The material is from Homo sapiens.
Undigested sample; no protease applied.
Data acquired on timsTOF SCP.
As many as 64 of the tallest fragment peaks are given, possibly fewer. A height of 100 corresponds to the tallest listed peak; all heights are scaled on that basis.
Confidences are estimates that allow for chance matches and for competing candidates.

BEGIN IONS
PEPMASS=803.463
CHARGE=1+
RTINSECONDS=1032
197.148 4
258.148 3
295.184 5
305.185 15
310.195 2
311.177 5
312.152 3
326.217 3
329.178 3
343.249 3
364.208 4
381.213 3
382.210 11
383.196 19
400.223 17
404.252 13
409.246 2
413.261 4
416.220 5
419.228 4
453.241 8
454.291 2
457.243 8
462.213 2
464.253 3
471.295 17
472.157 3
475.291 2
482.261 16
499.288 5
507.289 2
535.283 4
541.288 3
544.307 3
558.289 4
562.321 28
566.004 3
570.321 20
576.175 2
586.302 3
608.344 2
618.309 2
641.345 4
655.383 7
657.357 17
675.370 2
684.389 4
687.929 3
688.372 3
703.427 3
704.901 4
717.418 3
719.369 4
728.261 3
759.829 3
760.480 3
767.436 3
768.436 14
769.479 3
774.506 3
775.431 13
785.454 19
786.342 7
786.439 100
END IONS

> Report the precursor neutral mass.
With 1.00728 as the proton mass, (m/z − 1.00728) × 1 = 802.456 Da.

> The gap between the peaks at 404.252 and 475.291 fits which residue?
gap=71.039; residue=alanine (A); residue mass=71.037

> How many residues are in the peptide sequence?
It has 8 residues.

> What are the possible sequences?
1. QLSAVASK: almost certain, 99%

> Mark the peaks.
- 786.44: parent-NH3
- 562.32: y6
- 570.32: b6
- 383.20: b4-NH3
- 785.45: parent-H2O
- 471.30: a5
- 657.36: b7
- 400.22: b4
- 482.26: b5-NH3
- 305.19: y3
- 404.25: y4
- 382.21: b4-H2O
- 499.29: b5
- 258.15: int SAV
- 329.18: b3
- 544.31: y6-H2O
- 475.29: y5

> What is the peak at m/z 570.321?
m/z: 570.321 | Ion: b6 | Description: the first 6 residues (QLSAVA), charge 1+

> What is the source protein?
COMM domain-containing protein 9 (COMMD9, Q9P000), residues 191 to 198.

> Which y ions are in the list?
y3, y4, y5 and y6.

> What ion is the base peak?
Assignment for m/z 786.439: parent-NH3, i.e. the whole peptide after loss of ammonia.